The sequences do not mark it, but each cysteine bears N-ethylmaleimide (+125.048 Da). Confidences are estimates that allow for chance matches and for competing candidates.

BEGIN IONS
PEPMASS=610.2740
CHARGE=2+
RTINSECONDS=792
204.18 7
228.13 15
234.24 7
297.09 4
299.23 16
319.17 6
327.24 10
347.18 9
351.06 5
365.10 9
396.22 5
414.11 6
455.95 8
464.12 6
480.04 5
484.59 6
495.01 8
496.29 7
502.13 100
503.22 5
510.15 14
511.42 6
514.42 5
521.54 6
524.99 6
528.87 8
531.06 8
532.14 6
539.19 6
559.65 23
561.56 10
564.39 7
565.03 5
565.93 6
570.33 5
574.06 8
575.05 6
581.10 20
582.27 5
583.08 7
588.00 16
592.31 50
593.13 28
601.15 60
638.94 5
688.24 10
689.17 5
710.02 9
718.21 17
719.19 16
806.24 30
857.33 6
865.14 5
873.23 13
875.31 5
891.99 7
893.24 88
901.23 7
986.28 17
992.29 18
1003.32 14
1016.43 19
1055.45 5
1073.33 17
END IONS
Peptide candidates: {"TDGCHAYLSK": 0.99}
PTMs: only the fixed ones; Molecular formula: C52H78N14O18S; Calculated monoisotopic mass: 1218.5339 Da; Intensity explained: 37%; Backbone bonds with an ion: 8 of 9; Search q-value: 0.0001; Protein: Adenylyl cyclase-associated protein 1 (Cap1, P40124); Organism: Mus musculus; Neutral mass: 1218.533 Da; Order not shown by the fragments: G3-C4
Ions assigned: 347.18 y3, 502.13 b4 or y8^2, 510.15 y4, 559.65 y9^2, 581.10 y5, 582.27 y5 M+1, 601.15 prec-18^2, 710.02 b6, 718.21 y6, 873.23 b7, 986.28 b8, 1003.32 y8, 1055.45 b9-18, 1073.33 b9

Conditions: Protease for the digest: trypsin. Instrument = Orbitrap Fusion Lumos; fragmentation = CID. The fragment scans are low resolution (about ±0.5 m/z).